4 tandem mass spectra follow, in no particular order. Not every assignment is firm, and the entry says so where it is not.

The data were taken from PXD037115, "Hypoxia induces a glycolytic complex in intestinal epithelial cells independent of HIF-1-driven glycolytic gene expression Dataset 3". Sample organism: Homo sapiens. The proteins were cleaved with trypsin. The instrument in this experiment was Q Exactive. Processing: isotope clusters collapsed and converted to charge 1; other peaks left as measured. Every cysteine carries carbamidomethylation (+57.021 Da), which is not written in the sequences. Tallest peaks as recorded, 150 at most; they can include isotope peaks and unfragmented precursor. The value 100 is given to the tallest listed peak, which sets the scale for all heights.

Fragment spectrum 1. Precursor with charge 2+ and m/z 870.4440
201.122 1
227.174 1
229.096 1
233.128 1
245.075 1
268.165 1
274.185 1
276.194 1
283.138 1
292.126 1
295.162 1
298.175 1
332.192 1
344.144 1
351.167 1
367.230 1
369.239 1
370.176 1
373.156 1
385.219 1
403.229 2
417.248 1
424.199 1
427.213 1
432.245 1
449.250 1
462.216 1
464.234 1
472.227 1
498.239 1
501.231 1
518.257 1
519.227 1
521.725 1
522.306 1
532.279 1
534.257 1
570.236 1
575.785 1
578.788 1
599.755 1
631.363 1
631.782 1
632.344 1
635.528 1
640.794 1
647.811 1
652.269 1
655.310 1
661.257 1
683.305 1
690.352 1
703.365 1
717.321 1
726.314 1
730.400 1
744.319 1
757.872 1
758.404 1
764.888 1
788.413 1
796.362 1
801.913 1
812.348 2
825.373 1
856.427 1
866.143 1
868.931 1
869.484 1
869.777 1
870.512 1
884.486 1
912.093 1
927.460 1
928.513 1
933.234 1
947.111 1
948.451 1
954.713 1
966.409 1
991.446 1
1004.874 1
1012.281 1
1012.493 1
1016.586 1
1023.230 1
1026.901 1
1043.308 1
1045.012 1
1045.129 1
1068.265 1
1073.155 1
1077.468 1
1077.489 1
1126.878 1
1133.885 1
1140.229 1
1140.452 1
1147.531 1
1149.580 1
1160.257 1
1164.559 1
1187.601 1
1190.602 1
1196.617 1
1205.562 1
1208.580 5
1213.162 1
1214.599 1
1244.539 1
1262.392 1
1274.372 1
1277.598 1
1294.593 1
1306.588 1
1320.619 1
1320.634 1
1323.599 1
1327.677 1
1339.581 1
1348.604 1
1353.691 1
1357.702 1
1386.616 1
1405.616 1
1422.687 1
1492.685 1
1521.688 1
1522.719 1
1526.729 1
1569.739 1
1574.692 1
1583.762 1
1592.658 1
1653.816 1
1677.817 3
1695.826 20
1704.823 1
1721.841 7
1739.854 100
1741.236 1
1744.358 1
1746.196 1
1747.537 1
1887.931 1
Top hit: AVFVDLEPTVIDEVR plus a potassium ion in place of a proton (+37.956 Da), site not determined [40%]
Ion assignments: 274.185 y2, 403.229 y3, 518.257 y4, 730.400 y6, 928.513 y8, 1208.580 y10, 1323.599 y11, 1422.687 y12, 1569.739 y13, 417.248 b4, 532.279 b5, 812.348 b7, 385.219 y3-H2O, 501.231 y4-NH3, 1077.489 y9-H2O, 1190.602 y10-H2O, 1306.588 y11-NH3, 1739.854 parent

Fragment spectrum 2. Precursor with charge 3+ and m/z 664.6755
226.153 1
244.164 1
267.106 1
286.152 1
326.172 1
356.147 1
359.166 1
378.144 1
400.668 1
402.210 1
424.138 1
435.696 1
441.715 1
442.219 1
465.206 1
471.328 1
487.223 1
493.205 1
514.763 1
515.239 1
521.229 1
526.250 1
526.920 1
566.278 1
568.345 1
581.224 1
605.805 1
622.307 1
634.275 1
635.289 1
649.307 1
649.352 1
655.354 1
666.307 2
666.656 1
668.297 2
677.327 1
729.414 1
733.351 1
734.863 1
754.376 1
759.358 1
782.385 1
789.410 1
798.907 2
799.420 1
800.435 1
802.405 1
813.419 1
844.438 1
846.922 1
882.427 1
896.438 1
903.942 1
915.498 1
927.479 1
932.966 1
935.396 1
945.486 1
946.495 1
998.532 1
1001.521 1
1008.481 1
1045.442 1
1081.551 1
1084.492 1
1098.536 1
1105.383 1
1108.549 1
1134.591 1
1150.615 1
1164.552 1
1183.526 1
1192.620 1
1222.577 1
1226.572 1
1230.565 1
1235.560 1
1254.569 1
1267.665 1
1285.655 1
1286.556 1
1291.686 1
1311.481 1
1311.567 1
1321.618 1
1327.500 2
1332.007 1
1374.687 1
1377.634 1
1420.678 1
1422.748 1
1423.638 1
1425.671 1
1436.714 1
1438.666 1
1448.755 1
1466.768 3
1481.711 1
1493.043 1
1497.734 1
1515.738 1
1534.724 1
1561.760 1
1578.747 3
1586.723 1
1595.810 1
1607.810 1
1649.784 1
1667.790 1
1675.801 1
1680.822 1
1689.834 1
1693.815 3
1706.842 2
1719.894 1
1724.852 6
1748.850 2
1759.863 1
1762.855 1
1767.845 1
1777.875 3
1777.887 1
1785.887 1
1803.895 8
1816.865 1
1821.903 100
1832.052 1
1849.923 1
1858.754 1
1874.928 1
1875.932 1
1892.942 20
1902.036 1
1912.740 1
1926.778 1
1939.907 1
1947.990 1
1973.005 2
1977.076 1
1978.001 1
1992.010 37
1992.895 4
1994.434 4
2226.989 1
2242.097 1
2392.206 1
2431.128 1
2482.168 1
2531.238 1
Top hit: none found

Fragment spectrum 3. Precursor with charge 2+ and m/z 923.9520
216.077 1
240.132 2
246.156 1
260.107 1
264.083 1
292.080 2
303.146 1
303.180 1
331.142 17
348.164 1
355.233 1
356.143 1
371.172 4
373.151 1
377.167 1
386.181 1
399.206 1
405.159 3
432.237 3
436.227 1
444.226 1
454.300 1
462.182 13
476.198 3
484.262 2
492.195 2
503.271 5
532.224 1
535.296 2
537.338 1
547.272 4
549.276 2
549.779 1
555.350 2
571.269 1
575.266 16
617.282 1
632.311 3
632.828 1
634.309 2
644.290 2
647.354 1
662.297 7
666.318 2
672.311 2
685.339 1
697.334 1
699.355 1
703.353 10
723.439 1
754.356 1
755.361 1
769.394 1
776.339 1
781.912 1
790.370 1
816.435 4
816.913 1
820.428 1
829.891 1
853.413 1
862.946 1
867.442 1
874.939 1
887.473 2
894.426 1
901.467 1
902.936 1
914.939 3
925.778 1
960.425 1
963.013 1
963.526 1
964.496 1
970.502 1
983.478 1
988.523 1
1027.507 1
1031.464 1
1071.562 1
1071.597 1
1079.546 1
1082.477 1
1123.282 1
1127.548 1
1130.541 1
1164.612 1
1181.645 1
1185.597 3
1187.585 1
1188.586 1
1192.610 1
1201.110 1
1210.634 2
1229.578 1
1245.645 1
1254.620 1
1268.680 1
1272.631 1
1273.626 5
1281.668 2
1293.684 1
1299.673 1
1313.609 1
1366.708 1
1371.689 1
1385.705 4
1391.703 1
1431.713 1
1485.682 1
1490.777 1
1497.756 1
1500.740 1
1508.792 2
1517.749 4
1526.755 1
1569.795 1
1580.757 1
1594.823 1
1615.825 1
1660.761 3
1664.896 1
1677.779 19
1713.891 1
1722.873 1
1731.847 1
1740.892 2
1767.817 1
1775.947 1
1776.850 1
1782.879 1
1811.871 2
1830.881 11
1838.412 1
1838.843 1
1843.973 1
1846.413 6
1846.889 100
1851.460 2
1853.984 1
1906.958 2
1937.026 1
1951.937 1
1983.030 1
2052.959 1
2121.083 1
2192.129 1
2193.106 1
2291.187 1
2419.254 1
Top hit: AVCMLSNT[Dehydrated]TAIAEAWAR [45%]; else AVCMLSNTT[Dehydrated]AIAEAWAR [45%]
The peaks do not settle the modification site.
Ion assignments for the first candidate: 246.156 y2, 432.237 y3, 503.271 y4, 632.311 y5, 703.353 y6, 816.435 y7, 887.473 y8, 988.523 y9, 1071.562 y10, 1185.597 y11, 1272.631 y12, 1385.705 y13, 331.142 b3, 462.182 b4, 575.266 b5, 662.297 b6, 776.339 b7, 960.425 b9, 1031.464 b10, 685.339 y6-H2O, 970.502 y9-H2O, 1254.620 y12-H2O, 829.891 y15-H2O 2+, 644.290 b6-H2O, 303.146 a3, 547.272 a5, 914.939 parent-H2O 2+, 1846.889 parent, 405.159 int. CML, 492.195 int. CMLS

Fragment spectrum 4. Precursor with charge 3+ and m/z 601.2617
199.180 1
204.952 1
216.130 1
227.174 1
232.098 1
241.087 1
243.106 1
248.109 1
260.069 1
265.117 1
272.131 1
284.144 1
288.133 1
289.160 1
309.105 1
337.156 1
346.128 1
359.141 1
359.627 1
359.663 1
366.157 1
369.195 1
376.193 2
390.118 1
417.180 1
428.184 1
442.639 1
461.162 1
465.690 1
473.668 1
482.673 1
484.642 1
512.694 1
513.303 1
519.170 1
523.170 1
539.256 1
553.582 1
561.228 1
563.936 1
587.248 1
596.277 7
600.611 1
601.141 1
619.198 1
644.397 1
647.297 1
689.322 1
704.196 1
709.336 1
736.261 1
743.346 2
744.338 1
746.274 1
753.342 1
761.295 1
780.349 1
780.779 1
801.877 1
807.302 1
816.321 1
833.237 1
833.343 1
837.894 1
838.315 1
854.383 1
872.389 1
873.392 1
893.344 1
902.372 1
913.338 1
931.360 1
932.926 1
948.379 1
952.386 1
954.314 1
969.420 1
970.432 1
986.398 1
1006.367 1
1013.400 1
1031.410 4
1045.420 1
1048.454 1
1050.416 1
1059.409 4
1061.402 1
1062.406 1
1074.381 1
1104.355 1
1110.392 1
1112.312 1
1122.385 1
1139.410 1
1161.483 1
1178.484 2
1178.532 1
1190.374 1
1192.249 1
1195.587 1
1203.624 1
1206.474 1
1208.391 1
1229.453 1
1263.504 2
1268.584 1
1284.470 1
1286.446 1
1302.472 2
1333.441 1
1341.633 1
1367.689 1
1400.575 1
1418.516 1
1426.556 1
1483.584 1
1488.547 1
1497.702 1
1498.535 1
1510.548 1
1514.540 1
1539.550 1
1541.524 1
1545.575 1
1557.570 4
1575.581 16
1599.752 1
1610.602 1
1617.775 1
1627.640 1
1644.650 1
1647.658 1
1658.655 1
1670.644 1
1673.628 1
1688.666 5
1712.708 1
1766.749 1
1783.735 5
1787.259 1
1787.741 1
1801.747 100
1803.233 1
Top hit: LISWYDNEFGYSNR + a potassium ion in place of a proton (+37.956 Da) (site open) [90%]
Ion assignments: 289.160 y2, 376.193 y3, 539.256 y4, 596.277 y5, 743.346 y6, 872.389 y7, 1139.410 y9, 1302.472 y10, 1488.547 y11, 1575.581 y12, 1688.666 y13, 227.174 b2, 816.321 b6, 1059.409 b8, 1206.474 b9, 1263.504 b10, 1426.556 b11, 1627.640 b13, 272.131 y2-NH3, 854.383 y7-H2O, 428.184 y7-NH3 2+, 1122.385 y9-NH3, 1284.470 y10-H2O, 736.261 y11-NH3 2+, 1557.570 y12-H2O, 1670.644 y13-H2O, 913.338 b7-NH3, 1610.602 b13-NH3, 199.180 a2, 1178.484 a9, 1801.747 parent, 873.392 y7 isotope